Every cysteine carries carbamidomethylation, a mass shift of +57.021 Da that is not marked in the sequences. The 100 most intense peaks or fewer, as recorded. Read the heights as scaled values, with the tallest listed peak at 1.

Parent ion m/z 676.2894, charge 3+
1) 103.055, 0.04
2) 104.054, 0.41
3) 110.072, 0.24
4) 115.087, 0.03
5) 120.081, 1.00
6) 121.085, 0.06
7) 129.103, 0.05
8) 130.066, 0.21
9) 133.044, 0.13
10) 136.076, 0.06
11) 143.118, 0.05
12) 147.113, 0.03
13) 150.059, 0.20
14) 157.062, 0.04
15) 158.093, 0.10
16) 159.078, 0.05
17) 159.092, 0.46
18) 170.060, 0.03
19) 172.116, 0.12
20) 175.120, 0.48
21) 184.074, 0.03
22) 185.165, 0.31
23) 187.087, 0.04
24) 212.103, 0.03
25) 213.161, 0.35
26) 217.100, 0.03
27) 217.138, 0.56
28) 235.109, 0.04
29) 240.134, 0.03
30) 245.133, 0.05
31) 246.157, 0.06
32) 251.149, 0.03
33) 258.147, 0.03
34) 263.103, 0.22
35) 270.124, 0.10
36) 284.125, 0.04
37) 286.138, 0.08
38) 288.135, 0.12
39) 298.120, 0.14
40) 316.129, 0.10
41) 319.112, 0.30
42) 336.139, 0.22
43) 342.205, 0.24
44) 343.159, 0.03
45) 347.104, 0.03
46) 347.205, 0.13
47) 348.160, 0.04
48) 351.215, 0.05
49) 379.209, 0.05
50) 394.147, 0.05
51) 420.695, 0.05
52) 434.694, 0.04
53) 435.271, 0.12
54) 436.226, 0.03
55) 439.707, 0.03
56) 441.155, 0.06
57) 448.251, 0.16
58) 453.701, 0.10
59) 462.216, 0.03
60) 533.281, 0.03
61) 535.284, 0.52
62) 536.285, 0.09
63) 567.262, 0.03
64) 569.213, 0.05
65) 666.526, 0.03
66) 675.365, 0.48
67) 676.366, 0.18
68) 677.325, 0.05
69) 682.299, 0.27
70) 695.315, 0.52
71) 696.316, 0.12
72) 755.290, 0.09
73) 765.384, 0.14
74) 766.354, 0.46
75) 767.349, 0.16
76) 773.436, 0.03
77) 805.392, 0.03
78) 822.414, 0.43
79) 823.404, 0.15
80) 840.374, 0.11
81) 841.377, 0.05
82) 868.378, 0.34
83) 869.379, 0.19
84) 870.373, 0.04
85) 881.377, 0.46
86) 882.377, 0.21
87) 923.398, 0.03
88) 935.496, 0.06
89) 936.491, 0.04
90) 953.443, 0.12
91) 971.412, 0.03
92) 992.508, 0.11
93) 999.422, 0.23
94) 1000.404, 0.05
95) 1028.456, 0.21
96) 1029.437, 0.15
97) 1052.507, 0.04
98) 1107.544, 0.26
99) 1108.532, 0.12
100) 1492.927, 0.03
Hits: {"IGAHGMDWMFDACSTTAR": 0.99}
Mods: only the fixed ones
Precursor mass error: -1.6 ppm
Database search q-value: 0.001
Precursor neutral mass: 2025.846 Da
Peptide ends: one end was not made by the enzyme
Stretches of unproven order: I1-H4
Peak assignments:
| m/z | ion |
|---|---|
| 120.081 | imm(F) |
| 535.284 | y5 |
| 695.315 | y6 |
| 175.120 | y1 |
| 766.354 | y7 |
| 159.092 | imm(W) |
| 881.377 | y8 |
| 104.054 | imm(M) |
| 868.378 | b8 |
| 682.299 | b7 |
| 110.072 | imm(H) |
| 999.422 | b9 |
| 263.103 | int. FD |
| 882.377 | y8 iso1 |
| 1028.456 | y9 |
| 869.379 | b8 iso1 |
| 448.251 | y4 |
| 133.044 | imm(C(cam)) |
| 347.205 | y3 |
| 696.316 | y6 iso1 |
| 158.093 | y1-NH3 |
| 536.285 | y5 iso1 |
| 246.157 | y2 |
| 121.085 | imm(F) iso1 |
| 441.155 | int. HGMD |
| 379.209 | b4 |
| 351.215 | a4 |
| 143.118 | a2 |
| 434.694 | b8^2+ |
| 348.160 | y6^2+ |
| 235.109 | int. FD-CO |
| 347.104 | int. DAC |
| 436.226 | b5 |
| 567.262 | b6 |

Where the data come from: The analysed material came from Neurospora crassa. The digestion used trypsin. Acquired on Q Exactive.